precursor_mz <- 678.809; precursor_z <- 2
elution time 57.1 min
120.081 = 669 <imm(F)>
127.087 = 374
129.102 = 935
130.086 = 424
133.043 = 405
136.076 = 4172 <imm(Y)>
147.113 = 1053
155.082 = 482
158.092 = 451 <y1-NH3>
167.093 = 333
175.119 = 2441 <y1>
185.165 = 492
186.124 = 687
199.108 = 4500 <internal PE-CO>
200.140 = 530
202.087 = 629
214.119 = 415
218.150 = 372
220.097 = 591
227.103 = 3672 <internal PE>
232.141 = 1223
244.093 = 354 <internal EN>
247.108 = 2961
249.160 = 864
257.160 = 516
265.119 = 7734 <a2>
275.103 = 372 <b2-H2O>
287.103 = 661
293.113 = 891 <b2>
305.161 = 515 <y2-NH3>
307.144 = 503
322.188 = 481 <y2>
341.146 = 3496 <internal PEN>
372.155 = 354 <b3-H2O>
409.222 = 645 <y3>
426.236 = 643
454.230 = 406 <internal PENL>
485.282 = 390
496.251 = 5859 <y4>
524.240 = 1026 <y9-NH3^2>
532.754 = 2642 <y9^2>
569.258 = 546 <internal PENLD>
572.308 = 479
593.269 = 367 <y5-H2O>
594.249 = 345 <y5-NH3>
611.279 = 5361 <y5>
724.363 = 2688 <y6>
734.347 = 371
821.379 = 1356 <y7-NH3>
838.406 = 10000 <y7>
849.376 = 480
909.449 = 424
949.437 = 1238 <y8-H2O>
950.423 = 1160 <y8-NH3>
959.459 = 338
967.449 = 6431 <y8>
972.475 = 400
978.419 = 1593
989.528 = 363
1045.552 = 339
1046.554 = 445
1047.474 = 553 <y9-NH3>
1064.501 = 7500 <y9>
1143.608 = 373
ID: EYPENLDSSFR
Confidence: 99%
Next best: n/a
Theoretical neutral mass: 1355.5994 Da | Bond coverage: 9 of 10 | Protein: Contactin-associated protein-like 5 (CNTNAP5, Q8WYK1) | Protein positions: 1278-1288 | Protein's organism: Homo sapiens | Precursor neutral mass: 1355.603 Da | Residues whose order the peaks leave open: E1-Y2

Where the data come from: Material from Homo sapiens was analysed. Recorded for this sample: clinical group: histologically normal; time: fetal; material: brain; extract: basic reversed-phase peptide fractionation; method: basic reversed-phase fractionation, LTQ Orbitrap Elite; fraction: 11. Enzyme used for proteolysis: trypsin. Which fragmentation method? HCD.